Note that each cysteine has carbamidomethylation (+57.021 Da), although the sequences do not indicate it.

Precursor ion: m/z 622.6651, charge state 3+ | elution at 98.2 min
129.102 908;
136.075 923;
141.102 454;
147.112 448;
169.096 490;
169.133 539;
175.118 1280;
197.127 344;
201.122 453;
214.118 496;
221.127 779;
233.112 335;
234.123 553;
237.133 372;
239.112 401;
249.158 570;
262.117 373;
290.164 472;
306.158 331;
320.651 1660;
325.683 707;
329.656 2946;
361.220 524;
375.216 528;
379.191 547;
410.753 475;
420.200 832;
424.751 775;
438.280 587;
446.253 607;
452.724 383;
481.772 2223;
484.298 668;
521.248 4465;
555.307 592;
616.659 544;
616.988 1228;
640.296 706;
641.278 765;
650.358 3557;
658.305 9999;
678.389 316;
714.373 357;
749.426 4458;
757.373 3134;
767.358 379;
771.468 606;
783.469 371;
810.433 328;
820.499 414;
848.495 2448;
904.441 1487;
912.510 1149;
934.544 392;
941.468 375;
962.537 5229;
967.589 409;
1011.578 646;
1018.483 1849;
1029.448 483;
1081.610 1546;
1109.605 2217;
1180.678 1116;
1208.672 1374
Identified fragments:
175.118  y1
306.158  y2
420.200  y3
521.248  y4
658.305  y5
329.656  y5²⁺
757.373  y6
379.191  y6²⁺
904.441  y7
452.724  y7²⁺
1018.483  y8
169.096  b2
438.280  b4
650.358  b6
325.683  b6²⁺
749.426  b7
375.216  b7²⁺
848.495  b8
424.751  b8²⁺
962.537  b9
481.772  b9²⁺
1109.605  b10
555.307  b10²⁺
1208.672  b11
640.296  y5-H2O
641.278  y5-NH3
320.651  y5-H2O²⁺
141.102  a2
820.499  a8
934.544  a9
1081.610  a10
1180.678  a11
616.659  precursor-H2O³⁺
616.988  precursor-NH3³⁺
214.118  internal VN
234.123  internal NF-CO
237.133  internal VH
239.112  internal HT
262.117  internal NF
678.389  internal PIRPDV
Candidate sequences:
- APIRPDVVNFVHTNMR 0.99
PTMs: none | Elemental formula: C82H132N26O22S | Calculated monoisotopic mass: 1864.9730 Da | Precursor error: +0.2 ppm | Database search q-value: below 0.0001 | From protein: Ribosomal protein L4 (RPL4, A0A671VF19) | Protein positions: 30-45 | Protein's organism: Sparus aurata | Order not shown by the fragments: A1-P2, I3-R4, P5-D6

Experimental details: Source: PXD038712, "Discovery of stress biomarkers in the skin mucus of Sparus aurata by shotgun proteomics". This one is from Sparus aurata. Sample conditions: material: skin mucus; treatment: repeated net-handling. Protein cleavage by trypsin. Instrument for these spectra: Q Exactive.